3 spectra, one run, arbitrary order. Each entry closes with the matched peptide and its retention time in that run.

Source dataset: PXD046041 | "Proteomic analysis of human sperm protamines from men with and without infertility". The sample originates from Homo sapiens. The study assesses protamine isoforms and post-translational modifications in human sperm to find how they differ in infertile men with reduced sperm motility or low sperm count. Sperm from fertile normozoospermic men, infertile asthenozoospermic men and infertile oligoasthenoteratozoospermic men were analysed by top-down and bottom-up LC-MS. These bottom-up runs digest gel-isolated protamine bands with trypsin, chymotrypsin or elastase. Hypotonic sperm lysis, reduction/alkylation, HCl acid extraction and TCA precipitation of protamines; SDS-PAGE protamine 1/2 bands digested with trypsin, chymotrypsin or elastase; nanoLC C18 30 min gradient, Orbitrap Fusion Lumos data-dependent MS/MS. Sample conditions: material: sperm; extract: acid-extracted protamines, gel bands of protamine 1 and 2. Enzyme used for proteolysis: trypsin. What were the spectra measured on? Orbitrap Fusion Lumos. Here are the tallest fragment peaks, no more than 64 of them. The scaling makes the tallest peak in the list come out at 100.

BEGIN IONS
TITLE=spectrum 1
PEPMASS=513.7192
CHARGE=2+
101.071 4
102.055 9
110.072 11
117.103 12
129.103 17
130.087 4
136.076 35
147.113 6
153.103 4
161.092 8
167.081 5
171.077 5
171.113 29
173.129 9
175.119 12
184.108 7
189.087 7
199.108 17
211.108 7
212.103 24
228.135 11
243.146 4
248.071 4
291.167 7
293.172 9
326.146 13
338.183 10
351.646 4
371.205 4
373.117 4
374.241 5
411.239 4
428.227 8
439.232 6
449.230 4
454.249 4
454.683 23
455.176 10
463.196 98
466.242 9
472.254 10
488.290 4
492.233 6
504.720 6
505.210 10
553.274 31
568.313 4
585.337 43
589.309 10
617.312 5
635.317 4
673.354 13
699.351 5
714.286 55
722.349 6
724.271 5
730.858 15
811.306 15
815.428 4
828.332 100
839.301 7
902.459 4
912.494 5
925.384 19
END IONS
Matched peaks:
* 175.119 = y1 +R
* 338.183 = y2 +Y
* 466.242 = y3 +Q
* 553.274 = y4 +S
* 828.332 = y6 +N[Deamidated]C[Carbamidomethyl]
* 925.384 = y7 +P
* 463.196 = y7^2
* 199.108 = b2 +TP
* 811.306 = y6-NH3
* 454.683 = y7-NH3^2
* 171.113 = a2
* 504.720 = p-H2O^2
* 505.210 = p-NH3^2
* 248.071 = internal C[Carbamidomethyl]S
* 373.117 = internal PN[Deamidated]C[Carbamidomethyl]
* 101.071 = imm(Q)
* 136.076 = imm(Y)
Candidates:
1. TPN[Deamidated]C[Carbamidomethyl]SQYR, probability 85%
2. TPNC[Carbamidomethyl]SQ[Deamidated]YR, probability 10%
Localization is not certain.
Elution time: 12.5 minutes

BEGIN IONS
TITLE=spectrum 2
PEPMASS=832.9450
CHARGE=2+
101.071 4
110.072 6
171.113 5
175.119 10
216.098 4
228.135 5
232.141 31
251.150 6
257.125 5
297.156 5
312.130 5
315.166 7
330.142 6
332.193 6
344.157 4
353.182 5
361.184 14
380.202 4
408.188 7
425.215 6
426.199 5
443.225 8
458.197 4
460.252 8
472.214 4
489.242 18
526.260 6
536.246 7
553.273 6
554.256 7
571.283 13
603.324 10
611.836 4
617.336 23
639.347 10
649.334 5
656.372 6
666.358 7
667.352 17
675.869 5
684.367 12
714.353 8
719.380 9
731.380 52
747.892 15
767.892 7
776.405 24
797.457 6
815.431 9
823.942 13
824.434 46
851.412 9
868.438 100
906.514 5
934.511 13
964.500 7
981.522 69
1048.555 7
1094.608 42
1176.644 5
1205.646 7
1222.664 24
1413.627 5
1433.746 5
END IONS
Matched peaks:
* 175.119 = y1 +R
* 232.141 = y2 +G
* 361.184 = y3 +E
* 489.242 = y4 +Q
* 617.336 = y5 +K
* 731.380 = y6 +N
* 868.438 = y7 +H
* 981.522 = y8 +L
* 1094.608 = y9 +L
* 1222.664 = y10 +Q
* 611.836 = y10^2
* 675.869 = y11^2 +Q
* 719.380 = y12^2 +S
* 747.892 = y13^2 +G
* 776.405 = y14^2 +G
* 171.113 = b2 +LG
* 228.135 = b3 +G
* 315.166 = b4 +S
* 443.225 = b5 +Q
* 571.283 = b6 +Q
* 684.367 = b7 +L
* 797.457 = b8 +L
* 934.511 = b9 +H
* 1048.555 = b10 +N
* 1176.644 = b11 +K
* 1433.746 = b13 +QE
* 344.157 = y3-NH3
* 472.214 = y4-NH3
* 714.353 = y6-NH3
* 851.412 = y7-NH3
* 964.500 = y8-NH3
* 1205.646 = y10-NH3
* 603.324 = y10-NH3^2
* 767.892 = y14-NH3^2
* 297.156 = b4-H2O
* 425.215 = b5-H2O
* 426.199 = b5-NH3
* 553.273 = b6-H2O
* 554.256 = b6-NH3
* 666.358 = b7-H2O
* 656.372 = a7
* 906.514 = a9
* 823.942 = p-H2O^2
* 824.434 = p-NH3^2
* 216.098 = internal SQ
* 251.150 = internal LH
* 257.125 = internal QQ
* 330.142 = internal GGSQ
* 380.202 = internal HNK
* 101.071 = imm(Q)
* 110.072 = imm(H)
Candidates:
1. LGGSQQLLHNKQEGR, probability 99%
Elution time: 12.7 minutes

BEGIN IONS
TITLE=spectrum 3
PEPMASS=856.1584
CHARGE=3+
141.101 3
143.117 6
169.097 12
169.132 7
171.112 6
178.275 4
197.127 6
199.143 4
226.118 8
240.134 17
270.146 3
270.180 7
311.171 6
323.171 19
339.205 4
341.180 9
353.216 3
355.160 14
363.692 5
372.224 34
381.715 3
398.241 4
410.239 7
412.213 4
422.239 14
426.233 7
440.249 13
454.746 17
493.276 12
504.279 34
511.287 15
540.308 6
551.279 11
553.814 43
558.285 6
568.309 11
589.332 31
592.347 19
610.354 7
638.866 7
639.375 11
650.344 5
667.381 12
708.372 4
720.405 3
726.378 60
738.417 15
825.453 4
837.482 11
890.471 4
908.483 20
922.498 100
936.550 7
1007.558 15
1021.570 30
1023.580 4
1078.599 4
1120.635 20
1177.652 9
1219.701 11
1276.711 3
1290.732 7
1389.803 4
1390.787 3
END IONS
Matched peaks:
* 372.224 = y3 +PQK
* 558.285 = y5 +GE
* 726.378 = y7 +PA
* 363.692 = y7^2
* 825.453 = y8 +V
* 922.498 = y9 +P
* 1120.635 = y11 +VV
* 1219.701 = y12 +V
* 1290.732 = y13 +A
* 1389.803 = y14 +V
* 171.112 = b2 +AV
* 339.205 = b4 +PA
* 410.239 = b5 +A
* 511.287 = b6 +T
* 610.354 = b7 +V
* 1021.570 = b12
* 1078.599 = b13 +G
* 1177.652 = b14 +V
* 1276.711 = b15 +V
* 708.372 = y7-H2O
* 493.276 = b6-H2O
* 592.347 = b7-H2O
* 143.117 = a2
* 141.101 = internal PA-CO
* 169.097 = internal PA
* 169.132 = internal VP-CO
* 197.127 = internal VP
* 199.143 = internal VV
* 226.118 = internal PQ
* 240.134 = internal PAA
* 270.146 = internal PAT
* 270.180 = internal VVA
* 341.180 = internal PAAT
* 355.160 = internal EPQ
* 422.239 = internal PVPAG
* 440.249 = internal PAATV
* 551.279 = internal PVPAGE
Candidates:
1. AVPAATVPATAAGVVAVVVPVPAGEPQK, probability 99%
Elution time: 22.7 minutes